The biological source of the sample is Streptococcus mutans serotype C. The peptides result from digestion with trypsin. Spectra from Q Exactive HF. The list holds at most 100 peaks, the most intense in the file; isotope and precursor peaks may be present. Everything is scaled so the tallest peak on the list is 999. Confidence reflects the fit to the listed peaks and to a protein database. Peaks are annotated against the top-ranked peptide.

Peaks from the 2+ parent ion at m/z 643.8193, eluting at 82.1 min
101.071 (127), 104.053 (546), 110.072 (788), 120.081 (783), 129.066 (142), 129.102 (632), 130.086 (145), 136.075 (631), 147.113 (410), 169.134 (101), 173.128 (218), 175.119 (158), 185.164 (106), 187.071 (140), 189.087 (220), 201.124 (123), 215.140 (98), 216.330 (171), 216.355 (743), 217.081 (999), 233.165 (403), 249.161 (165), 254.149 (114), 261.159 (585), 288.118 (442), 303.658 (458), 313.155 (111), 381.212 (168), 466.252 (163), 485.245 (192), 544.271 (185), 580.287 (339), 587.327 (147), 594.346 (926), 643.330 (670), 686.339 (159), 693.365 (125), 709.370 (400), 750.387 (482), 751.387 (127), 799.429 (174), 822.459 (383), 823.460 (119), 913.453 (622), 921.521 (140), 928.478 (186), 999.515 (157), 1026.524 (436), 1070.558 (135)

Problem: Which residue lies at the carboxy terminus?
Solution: K, that is, lysine.

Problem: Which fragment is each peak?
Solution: 120.081 -> imm. F, 129.102 -> y1-H2O, 130.086 -> y1-NH3, 136.075 -> imm. Y, 147.113 -> y1, 189.087 -> a2, 217.081 -> b2, 288.118 -> b3, 381.212 -> y3, 544.271 -> y4, 686.339 -> y6, 799.429 -> y7, 928.478 -> y8, 999.515 -> y9, 1070.558 -> y10

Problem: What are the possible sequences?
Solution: TDAAELAAYFSK (confidence 99%)